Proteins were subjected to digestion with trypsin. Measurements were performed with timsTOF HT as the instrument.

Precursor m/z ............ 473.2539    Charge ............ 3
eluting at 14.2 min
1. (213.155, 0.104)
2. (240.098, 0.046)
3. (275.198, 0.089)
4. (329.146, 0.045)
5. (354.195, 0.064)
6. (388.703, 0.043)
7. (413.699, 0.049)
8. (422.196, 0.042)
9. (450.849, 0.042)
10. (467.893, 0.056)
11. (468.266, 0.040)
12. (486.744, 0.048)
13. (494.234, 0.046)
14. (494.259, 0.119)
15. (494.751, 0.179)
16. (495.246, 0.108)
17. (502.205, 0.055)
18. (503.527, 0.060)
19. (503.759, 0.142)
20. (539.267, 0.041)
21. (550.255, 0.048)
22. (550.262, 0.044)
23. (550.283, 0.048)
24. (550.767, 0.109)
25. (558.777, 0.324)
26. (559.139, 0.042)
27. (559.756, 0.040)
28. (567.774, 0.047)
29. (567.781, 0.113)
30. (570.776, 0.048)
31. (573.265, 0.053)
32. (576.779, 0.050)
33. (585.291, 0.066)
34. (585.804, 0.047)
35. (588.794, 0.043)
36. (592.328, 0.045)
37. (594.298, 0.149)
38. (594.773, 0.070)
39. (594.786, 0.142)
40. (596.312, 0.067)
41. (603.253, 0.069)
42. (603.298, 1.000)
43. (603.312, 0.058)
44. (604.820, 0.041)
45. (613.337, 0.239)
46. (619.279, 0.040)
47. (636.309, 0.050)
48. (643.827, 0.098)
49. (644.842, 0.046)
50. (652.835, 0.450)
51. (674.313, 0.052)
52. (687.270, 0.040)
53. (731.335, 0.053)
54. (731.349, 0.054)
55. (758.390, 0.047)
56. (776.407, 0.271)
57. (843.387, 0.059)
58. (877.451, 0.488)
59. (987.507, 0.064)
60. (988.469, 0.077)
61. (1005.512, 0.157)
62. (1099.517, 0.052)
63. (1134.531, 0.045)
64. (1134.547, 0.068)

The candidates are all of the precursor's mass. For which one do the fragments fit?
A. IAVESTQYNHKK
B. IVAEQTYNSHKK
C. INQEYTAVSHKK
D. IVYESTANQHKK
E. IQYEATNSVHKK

Answer: B

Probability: 99%
Interpreted peaks: internal AEQ (329.146); y6^2+ (388.703); y8-18^2+ (494.259); y8-17^2+ (494.751); internal YNSH (502.205); y9-18^2+ (558.777); y9^2+ (567.781); y10-18^2+ (594.298); y10-17^2+ (594.786); y5-17 (596.312); y10^2+ (603.298); y5 (613.337); y11-18^2+ (643.827); y11^2+ (652.835); y6-18 (758.390); y6 (776.407); y7 (877.451); y8-18 (987.507); b9-18 (988.469); y8 (1005.512); y9 (1134.547)